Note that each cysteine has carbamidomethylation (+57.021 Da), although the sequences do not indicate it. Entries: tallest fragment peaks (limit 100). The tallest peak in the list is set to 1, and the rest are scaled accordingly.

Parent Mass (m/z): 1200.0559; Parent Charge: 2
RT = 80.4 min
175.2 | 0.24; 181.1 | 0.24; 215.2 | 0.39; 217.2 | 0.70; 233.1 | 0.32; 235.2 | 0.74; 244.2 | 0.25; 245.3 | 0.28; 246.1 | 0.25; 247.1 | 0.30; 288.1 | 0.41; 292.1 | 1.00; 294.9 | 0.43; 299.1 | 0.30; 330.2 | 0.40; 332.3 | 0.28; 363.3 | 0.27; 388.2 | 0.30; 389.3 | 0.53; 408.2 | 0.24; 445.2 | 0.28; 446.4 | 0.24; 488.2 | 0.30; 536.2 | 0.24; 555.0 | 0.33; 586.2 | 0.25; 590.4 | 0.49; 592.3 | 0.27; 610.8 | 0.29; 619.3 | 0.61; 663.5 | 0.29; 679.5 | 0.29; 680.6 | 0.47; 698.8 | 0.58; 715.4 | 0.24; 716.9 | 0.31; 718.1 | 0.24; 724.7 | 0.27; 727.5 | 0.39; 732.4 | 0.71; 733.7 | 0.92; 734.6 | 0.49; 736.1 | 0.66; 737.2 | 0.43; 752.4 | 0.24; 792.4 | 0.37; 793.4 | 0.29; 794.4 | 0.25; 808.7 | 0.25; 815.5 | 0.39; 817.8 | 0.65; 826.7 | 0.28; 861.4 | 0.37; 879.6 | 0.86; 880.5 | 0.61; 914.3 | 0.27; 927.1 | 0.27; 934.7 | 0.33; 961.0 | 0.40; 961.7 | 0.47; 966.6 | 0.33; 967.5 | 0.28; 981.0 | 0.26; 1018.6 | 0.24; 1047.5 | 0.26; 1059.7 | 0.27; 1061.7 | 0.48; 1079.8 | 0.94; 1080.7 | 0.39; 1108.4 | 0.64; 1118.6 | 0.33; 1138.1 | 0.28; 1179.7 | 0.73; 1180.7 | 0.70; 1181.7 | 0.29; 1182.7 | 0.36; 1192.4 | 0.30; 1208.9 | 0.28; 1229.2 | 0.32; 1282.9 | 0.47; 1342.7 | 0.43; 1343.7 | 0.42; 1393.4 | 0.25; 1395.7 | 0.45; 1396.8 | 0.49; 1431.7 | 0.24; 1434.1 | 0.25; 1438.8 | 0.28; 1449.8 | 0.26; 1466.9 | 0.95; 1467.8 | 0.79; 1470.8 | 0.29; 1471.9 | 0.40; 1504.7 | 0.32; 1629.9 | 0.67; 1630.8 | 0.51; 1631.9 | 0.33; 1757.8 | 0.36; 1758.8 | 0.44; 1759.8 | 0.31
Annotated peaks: 235.2 -> y2, 1118.6 -> y9, 217.2 -> b2, 288.1 -> b3, 619.3 -> b6, 732.4 -> b7, 879.6 -> b8, 966.6 -> b9, 1079.8 -> b10, 1395.7 -> b13, 1466.9 -> b14, 1629.9 -> b15, 1757.8 -> b16, 752.4 -> y6-H2O, 1449.8 -> b14-NH3, 1438.8 -> a14, 880.5 -> b8 isotope, 1080.7 -> b10 isotope, 1396.8 -> b13 isotope, 1467.8 -> b14 isotope, 1630.8 -> b15 isotope, 1758.8 -> b16 isotope
Peptide: SEAPPHIFSISDNAYQYMLTD
Confidence in the match: 0.99
Next best: -
Molecular formula: C107H155N25O36S
Mass error: +7.7 ppm
Bond coverage: 13 of 20
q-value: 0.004
Neutral mass: 2398.097 Da
Order taken from the database: S1-E2, P4-H6, S11-D12, Y17-L19, T20-D21

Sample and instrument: Origin (species): Homo sapiens. The sample: material: skeletal muscle biopsy; clinical group: healthy (no neuromuscular disorder); extract: whole tissue protein lysate, tryptic digest. Protein cleavage by trypsin. The spectra come from Orbitrap Fusion Lumos, and fragmentation was by HCD. The fragment scans are low resolution (about ±0.5 m/z).